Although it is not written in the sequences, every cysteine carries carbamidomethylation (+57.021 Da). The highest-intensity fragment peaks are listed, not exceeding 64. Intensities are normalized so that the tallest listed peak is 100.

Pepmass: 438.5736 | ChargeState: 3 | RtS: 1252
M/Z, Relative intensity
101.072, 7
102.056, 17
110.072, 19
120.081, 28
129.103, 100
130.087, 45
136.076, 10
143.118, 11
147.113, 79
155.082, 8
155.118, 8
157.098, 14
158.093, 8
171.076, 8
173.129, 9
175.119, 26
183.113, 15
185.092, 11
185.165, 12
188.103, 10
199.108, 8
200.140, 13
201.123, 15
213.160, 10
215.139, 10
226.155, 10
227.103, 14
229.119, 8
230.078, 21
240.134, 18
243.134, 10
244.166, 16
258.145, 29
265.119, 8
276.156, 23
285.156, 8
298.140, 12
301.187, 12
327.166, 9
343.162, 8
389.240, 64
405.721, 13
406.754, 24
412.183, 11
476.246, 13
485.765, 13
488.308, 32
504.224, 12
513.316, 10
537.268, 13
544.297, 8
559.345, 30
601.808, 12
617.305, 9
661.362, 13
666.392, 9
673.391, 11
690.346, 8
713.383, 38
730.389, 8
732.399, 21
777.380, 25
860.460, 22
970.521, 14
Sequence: NTKPEANAVLEK
ID confidence: 0.99
Mods: none; Elemental formula: C56H96N16O20; Calculated mass: 1312.6987 Da; Intensity explained: 45%; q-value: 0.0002; Source protein: Chloride intracellular channel protein (CLIC5, A0A671UMQ0); Residues: 313-324; Species: Sparus aurata; Neutral mass: 1312.699 Da; Residues the ladder does not order: N1-K3, P4-A6
Interpreted peaks:
102.056: imm(E)
129.103: y1-18
130.087: y1-17
147.113: y1
188.103: a2
258.145: y2-18
276.156: y2
285.156: internal-NAV
298.140: internal-PEA
327.166: b3-17
389.240: y3
412.183: internal-PEAN
485.765: y9^2
488.308: y4
559.345: y5
673.391: y6
970.521: y9

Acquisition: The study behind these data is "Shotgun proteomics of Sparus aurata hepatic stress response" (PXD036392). Sample source (organism): Sparus aurata. Conditions of this sample: material: liver; trial: hypoxia; time: 48 h. The digesting enzyme was trypsin. Note that the instrument was Q Exactive.